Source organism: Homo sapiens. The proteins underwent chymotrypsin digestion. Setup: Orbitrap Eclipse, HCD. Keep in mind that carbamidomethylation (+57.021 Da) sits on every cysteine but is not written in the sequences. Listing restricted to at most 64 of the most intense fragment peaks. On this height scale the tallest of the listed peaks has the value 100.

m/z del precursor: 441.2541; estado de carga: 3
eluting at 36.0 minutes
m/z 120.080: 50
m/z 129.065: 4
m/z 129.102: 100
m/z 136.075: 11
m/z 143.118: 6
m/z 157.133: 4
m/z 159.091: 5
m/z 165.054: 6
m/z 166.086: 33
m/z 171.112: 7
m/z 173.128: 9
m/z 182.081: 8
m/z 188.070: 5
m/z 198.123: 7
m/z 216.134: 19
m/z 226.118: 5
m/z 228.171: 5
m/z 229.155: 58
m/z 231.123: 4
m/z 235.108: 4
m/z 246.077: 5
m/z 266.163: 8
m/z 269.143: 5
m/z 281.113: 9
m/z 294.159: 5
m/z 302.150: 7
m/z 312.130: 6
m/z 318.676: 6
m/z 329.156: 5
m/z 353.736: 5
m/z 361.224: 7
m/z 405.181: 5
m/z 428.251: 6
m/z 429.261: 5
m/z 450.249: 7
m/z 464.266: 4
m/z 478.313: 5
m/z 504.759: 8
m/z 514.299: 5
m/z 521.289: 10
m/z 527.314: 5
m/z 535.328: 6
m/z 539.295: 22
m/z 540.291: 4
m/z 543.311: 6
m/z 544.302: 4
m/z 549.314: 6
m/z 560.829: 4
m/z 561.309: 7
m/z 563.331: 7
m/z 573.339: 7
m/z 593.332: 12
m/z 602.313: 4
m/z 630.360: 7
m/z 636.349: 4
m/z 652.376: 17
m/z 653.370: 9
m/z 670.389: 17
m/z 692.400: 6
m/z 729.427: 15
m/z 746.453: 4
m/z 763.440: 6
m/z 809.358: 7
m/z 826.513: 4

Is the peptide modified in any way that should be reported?
No reportable modification.

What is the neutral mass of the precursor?
1320.740 Da; that is (m/z − 1.00728) times 3.

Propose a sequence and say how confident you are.
SKSKGAAVKLADF, firm

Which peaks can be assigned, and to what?
166.086 is y1 | 281.113 is y2 | 593.332 is y5 | 692.400 is y6 | 763.440 is y7 | 216.134 is b2 | 630.360 is b7 | 729.427 is b8 | 429.261 is b9++ | 198.123 is b2-H2O | 428.251 is internal KLAD | 120.080 is Imm-F

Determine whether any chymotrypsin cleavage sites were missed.
Missed sites: 1, after L10.

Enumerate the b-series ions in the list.
b2, b7, b8 and b9.

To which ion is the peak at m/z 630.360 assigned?
At m/z 630.360: b7, corresponding to the first 7 residues (SKSKGAA), charge 1+.

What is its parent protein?
Calcium/calmodulin-dependent protein kinase type II subunit delta (CAMK2D, Q13557), residues 146 to 158.